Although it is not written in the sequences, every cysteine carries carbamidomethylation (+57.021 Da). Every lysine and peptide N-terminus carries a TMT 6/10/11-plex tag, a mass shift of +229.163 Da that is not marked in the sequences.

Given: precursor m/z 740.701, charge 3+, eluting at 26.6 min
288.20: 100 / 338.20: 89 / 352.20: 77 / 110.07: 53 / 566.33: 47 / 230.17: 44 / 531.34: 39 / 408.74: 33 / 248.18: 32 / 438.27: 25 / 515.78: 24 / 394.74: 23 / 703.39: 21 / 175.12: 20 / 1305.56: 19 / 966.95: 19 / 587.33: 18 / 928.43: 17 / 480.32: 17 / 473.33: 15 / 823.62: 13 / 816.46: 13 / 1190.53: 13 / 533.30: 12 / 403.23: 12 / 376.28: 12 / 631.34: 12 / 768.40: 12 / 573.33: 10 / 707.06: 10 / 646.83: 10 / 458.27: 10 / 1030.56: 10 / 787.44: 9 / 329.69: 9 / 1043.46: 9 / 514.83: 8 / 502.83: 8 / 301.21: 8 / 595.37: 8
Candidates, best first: {"AHQHLVDFDCHLDDIR": "99%"}
Modifications: only the fixed ones
Intensity explained: 65%
Backbone bonds with an ion: 14 of 15
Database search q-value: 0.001
Source protein: ER membrane protein complex subunit 9 (EMC9, Q9Y3B6)
Protein positions: 168-183
Protein's organism: Homo sapiens
Neutral mass: 2219.081 Da
Assigned peaks: 110.07 = immonium H, 175.12 = y1, 230.17 = whole tag, 288.20 = y2, 301.21 = b1, 352.20 = b4++, 403.23 = y3, 408.74 = b5++, 438.27 = b2, 458.27 = b6++, 515.78 = b7++, 566.33 = b3, 631.34 = y5, 646.83 = b9++, 703.39 = b4, 768.40 = y6, 816.46 = b5, 928.43 = y7, 966.95 = b14++, 1030.56 = b7, 1043.46 = y8, 1190.53 = y9, 1305.56 = y10

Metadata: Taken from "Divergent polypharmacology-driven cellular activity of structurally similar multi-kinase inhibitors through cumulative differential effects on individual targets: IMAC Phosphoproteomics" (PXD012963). The sample material stems from Homo sapiens. Conditions of this sample: strain: NCI-H1155; material: cells; health: lung cancer cell line; dose: 1 µM; time: 3 h; extract: IMAC phosphopeptide enrichment; tmt channels: DMSO vehicle, foretinib, cabozantinib (duplicates each). The digest was prepared with trypsin. The data come from Q Exactive.